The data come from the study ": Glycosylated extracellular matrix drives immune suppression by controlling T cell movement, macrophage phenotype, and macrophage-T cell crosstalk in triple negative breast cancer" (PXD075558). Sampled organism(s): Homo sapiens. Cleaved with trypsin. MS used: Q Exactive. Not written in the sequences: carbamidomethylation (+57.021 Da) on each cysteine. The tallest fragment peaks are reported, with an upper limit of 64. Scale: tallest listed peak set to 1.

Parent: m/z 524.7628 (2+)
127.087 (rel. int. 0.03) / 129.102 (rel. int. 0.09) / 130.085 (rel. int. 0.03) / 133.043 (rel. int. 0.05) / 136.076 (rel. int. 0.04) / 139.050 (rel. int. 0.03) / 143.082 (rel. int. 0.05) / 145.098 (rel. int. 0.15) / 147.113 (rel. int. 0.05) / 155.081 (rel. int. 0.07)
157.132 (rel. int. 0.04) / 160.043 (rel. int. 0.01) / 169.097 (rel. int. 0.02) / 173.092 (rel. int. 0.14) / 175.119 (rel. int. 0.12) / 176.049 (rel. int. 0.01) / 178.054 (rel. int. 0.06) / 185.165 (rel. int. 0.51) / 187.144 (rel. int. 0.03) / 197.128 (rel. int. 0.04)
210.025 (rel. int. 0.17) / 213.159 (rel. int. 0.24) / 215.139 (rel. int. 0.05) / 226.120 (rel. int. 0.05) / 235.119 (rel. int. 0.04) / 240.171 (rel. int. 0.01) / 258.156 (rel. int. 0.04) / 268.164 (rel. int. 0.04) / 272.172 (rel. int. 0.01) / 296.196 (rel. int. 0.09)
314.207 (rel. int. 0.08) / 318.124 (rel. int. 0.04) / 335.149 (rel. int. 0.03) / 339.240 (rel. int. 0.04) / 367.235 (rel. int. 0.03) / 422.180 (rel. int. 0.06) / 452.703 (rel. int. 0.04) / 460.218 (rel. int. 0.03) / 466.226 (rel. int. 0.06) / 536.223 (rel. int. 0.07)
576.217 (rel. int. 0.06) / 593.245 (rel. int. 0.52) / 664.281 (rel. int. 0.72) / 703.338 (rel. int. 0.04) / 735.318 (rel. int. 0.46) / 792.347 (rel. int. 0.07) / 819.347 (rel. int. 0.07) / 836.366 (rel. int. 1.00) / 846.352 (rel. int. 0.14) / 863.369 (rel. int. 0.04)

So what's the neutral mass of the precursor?
That works out to 1047.511 Da: (m/z − 1.00728) × 2.

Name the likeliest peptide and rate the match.
VLTAAGNSCR
Match confidence: very strong, 99%

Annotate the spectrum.
immonium C(cam)	133.043
internal AA	143.082
internal TA-28	145.098
internal TA-18	155.081
internal TA	173.092
y1	175.119
a2	185.165
internal LT-28	187.144
internal LT-18	197.128
b2	213.159
internal LT	215.139
b3-18	296.196
b3	314.207
y2-17	318.124
y2	335.149
b4-18	367.235
y3	422.180
y9-18^2+	466.226
y4	536.223
y5-17	576.217
y5	593.245
y6	664.281
y7	735.318
y8-17	819.347
y8	836.366

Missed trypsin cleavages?
The peptide contains none.

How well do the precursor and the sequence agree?
From the calculated m/z, 524.7638, an error of -2.0 ppm follows.